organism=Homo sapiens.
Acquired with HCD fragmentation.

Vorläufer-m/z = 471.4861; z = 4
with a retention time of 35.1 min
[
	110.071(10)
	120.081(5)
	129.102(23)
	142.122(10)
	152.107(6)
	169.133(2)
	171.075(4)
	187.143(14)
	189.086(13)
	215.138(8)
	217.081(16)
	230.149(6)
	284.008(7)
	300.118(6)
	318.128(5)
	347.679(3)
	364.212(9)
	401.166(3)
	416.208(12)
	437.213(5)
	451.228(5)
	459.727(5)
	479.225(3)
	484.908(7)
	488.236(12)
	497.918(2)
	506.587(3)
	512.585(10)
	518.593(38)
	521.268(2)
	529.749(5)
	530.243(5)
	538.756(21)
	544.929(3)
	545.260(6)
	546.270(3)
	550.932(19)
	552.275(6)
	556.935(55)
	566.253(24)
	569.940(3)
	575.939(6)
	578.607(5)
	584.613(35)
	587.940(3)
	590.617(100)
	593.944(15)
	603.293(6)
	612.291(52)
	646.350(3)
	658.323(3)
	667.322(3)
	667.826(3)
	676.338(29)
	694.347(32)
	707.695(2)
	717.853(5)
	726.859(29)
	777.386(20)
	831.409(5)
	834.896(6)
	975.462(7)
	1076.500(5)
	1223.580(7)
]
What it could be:
1. LTDTTKFTGSHKERFD (secure)
Modified residues: none
Monoisotopic mass: 1881.9221 Da
Error: -3.6 ppm
Share of listed intensity explained: 75%
Species: Homo sapiens
Neutral mass: 1881.915 Da
Peaks accounted for: y3 = 437.213 | y4 = 566.253 | y5 = 694.347 | y5 2+ = 347.679 | y6 = 831.409 | y6 2+ = 416.208 | y7 2+ = 459.727 | y8 = 975.462 | y8 2+ = 488.236 | y9 = 1076.500 | y9 2+ = 538.756 | y10 = 1223.580 | y10 2+ = 612.291 | y11 2+ = 676.338 | y11 3+ = 451.228 | y12 2+ = 726.859 | y12 3+ = 484.908 | y13 2+ = 777.386 | y13 3+ = 518.593 | y14 2+ = 834.896 | y14 3+ = 556.935 | y15 3+ = 590.617 | b2 = 215.138 | y8-H2O 2+ = 479.225 | y9-H2O 2+ = 529.749 | y9-NH3 2+ = 530.243 | y10-H2O 2+ = 603.293 | y11-NH3 2+ = 667.826 | y12-H2O 2+ = 717.853 | a2 = 187.143 | internal-TD-CO = 189.086 | internal-TD = 217.081 | internal-TK = 230.149 | internal-TDT-H2O = 300.118 | internal-TDT = 318.128 | Imm-H = 110.071 | Imm-F = 120.081